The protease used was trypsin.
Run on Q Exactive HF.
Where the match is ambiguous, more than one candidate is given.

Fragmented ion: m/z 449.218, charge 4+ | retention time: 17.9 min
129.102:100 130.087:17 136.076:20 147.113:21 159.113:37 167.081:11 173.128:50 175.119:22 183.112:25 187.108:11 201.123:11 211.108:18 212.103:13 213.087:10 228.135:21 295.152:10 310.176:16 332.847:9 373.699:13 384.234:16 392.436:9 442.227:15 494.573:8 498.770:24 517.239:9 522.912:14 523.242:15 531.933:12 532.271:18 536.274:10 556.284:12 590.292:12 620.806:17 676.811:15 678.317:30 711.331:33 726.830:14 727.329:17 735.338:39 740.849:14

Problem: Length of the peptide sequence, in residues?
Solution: Peptide length = 15 residues.

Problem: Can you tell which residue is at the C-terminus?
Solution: R, that is, arginine.

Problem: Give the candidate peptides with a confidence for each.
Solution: LNPNDEDIHTANERR 0.99

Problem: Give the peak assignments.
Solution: 735.338 (y12++), 678.317 (y11++), 498.770 (y8++), 175.119 (y1+), 228.135 (b2+), 211.108 (b2-NH3+), 727.329 (y12-NH3++ 13C), 620.806 (y10++), 523.242 (y13+++ 13C), 442.227 (y7++), 522.912 (y13+++), 726.830 (y12-NH3++), 373.699 (y6++), 556.284 (y9++), 295.152 (y7+++), 392.436 (y13++++), 332.847 (y8+++)